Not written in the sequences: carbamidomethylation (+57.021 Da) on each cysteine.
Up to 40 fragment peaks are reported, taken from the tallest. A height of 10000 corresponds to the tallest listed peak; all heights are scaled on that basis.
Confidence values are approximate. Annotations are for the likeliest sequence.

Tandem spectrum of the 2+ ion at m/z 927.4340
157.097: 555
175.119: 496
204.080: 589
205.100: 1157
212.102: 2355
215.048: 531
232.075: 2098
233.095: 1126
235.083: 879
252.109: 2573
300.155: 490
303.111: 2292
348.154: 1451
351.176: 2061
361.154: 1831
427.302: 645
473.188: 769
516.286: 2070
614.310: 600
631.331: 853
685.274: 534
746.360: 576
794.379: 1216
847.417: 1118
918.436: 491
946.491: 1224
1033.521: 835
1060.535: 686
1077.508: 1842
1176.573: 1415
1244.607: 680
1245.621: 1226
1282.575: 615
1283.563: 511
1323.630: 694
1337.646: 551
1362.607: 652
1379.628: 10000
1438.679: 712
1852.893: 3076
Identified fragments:
mz,ion
631.331,y5
746.360,y6 +D
847.417,y7 +T
1077.508,y9 +TE
1176.573,y10 +V
1323.630,y11 +F
1438.679,y12 +D
232.075,b2 +AC
303.111,b3 +A
614.310,y5-NH3
204.080,a2
918.436,parent-H2O²⁺
300.155,int AID
Proposed peptide: ACAIDFVTETDQQVEK
Confidence in the match: very strong, 99%
Modifications: only the fixed ones; Monoisotopic mass: 1852.8513 Da; Precursor error: +1.2 ppm; Explained intensity: 25%; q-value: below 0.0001; Protein match: Inositol-1-monophosphatase (g.21518, A0A1B6G0D7); Protein positions: 37-52; Measured neutral mass: 1852.853 Da

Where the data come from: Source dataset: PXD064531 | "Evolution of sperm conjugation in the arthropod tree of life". The sample: organism: Cuerna striata; material: spermatostyles (pooled from several males); extract: SDS-PAGE gel slice, in-gel tryptic digest; fraction: gel slice 4. Proteolysis was carried out with trypsin. The experiment used Orbitrap Fusion Lumos as its mass spectrometer.